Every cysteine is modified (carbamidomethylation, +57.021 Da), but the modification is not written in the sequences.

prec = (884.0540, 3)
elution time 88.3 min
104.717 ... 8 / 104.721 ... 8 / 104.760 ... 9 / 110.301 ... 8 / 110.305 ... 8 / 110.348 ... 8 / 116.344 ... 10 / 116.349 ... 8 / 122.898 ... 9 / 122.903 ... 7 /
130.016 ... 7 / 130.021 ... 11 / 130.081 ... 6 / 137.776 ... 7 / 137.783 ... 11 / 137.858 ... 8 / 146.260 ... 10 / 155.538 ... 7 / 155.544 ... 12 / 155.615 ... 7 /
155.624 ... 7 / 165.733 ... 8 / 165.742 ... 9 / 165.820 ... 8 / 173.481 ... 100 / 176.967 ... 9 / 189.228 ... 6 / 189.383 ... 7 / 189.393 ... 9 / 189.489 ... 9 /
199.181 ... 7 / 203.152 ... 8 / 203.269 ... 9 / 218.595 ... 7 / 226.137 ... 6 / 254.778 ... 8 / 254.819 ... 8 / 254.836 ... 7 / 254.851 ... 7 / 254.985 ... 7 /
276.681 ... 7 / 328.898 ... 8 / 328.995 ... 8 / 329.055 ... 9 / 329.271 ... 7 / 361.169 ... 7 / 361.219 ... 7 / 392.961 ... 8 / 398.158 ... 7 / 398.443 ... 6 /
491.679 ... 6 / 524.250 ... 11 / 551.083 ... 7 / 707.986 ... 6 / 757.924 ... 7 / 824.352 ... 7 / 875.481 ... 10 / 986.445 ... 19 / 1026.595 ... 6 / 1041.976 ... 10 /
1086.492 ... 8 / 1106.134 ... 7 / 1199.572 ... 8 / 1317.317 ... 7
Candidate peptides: {"AGSDGYQSFAGDHGTLYVNADGEYR": "low"}
Ions assigned: {"y18^2": 986.445, "y4": 524.250, "y19-NH3^2": 1041.976, "y9": 1086.492, "y10": 1199.572, "y7": 824.352}

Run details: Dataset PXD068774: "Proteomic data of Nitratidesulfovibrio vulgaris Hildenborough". Material from Nitratidesulfovibrio vulgaris str. Hildenborough was analysed. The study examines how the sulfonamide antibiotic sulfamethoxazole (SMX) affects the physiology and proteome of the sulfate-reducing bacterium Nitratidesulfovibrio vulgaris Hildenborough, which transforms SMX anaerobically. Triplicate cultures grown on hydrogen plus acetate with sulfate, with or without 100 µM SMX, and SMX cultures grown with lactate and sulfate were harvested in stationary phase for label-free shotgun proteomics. Enzyme used for proteolysis: trypsin. Instrument = Orbitrap Fusion; fragmentation = HCD.